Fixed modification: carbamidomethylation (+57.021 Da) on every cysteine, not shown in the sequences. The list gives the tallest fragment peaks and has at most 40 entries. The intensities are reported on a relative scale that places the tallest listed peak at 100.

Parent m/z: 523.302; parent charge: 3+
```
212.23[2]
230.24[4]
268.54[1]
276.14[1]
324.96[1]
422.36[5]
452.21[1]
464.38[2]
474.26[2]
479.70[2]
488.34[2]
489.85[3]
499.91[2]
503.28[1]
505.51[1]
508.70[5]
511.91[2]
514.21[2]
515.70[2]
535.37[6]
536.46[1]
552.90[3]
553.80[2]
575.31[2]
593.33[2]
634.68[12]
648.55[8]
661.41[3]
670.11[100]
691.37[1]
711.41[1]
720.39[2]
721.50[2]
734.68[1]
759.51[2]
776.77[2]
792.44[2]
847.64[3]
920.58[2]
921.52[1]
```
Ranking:
* TKAYEQAQLIFKK [0.99]
Elemental formula: C73H118N18O20; Theoretical neutral mass: 1566.8770 Da; Explained intensity: 78%; Bond coverage: 10 of 12
Peaks accounted for:
```
212.23[2] ?
230.24[4] b2
268.54[1] ?
276.14[1] ?
324.96[1] ?
422.36[5] y3
452.21[1] ?
464.38[2] ?
474.26[2] ?
479.70[2] ?
488.34[2] y8^2
489.85[3] y12^3
499.91[2] ?
503.28[1] ?
505.51[1] ?
508.70[5] ?
511.91[2] ?
514.21[2] ?
515.70[2] ?
535.37[6] y4
536.46[1] y4 M+1
552.90[3] y9^2
553.80[2] ?
575.31[2] ?
593.33[2] b5
634.68[12] y10^2
648.55[8] y5
661.41[3] ?
670.11[100] y11^2
691.37[1] ?
711.41[1] ?
720.39[2] ?
721.50[2] ?
734.68[1] ?
759.51[2] ?
776.77[2] y6
792.44[2] b7
847.64[3] y7
920.58[2] b8
921.52[1] b8 M+1
```

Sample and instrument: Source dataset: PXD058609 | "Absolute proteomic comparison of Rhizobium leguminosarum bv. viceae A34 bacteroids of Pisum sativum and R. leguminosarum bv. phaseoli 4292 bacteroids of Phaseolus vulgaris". Bacteroid proteomes of near isogenic Rhizobium leguminosarum strains were compared between pea nodules (bv. viciae A34) and common bean nodules (bv. phaseoli 4292). Absolute protein abundance was measured with a Hi3 spike-in standard, using three biological replicates each run three times. Sample conditions: material: root nodule bacteroids. Proteolysis was carried out with trypsin. Spectra were recorded on LTQ Orbitrap using CID fragmentation. Low-resolution MS/MS; allow 0.5 m/z on fragment masses.